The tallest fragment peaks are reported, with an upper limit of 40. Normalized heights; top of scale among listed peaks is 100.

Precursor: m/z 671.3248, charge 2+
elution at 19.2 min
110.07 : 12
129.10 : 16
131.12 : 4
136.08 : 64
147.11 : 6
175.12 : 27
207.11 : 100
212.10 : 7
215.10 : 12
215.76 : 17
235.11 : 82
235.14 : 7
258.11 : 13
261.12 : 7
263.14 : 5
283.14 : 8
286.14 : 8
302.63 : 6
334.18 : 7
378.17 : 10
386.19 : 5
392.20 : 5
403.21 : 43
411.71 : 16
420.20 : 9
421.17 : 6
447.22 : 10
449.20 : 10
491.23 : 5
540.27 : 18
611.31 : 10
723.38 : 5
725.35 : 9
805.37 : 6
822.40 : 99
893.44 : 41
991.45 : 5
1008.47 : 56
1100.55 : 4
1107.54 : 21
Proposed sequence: AYVDAPNAHPMR (99%)
Modifications: none
Formula: C58H88N18O17S
Calculated mass: 1340.6296 Da
Mass error: +4.1 ppm
Intensity explained: 88%
Bonds covered: 9 of 11
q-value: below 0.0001
Protein match: Nicalin (EmuJ_000825400, A0A068YE75)
Fragment ions: 110.07 [immonium H]; 136.08 [immonium Y]; 175.12 [y1]; 207.11 [a2]; 212.10 [internal-PN]; 215.10 [internal-VD]; 235.11 [b2]; 235.14 [internal-YV-CO]; 263.14 [internal-YV]; 283.14 [internal-APN]; 286.14 [internal-VDA]; 334.18 [b3]; 378.17 [internal-YVD]; 386.19 [y3-NH3]; 403.21 [y3]; 411.71 [y7++]; 420.20 [internal-PNAH]; 447.22 [y8++]; 449.20 [b4]; 540.27 [y4]; 611.31 [y5]; 725.35 [y6]; 805.37 [y7-NH3]; 822.40 [y7]; 893.44 [y8]; 991.45 [y9-NH3]; 1008.47 [y9]; 1107.54 [y10]

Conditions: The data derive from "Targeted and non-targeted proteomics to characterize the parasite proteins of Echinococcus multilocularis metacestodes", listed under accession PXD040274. Organism of origin: Echinococcus multilocularis. The sample: material: metacestode vesicle tissue; method: nanoLC C18, Q Exactive, data-dependent label-free. Protease: trypsin. The fragments were produced by HCD.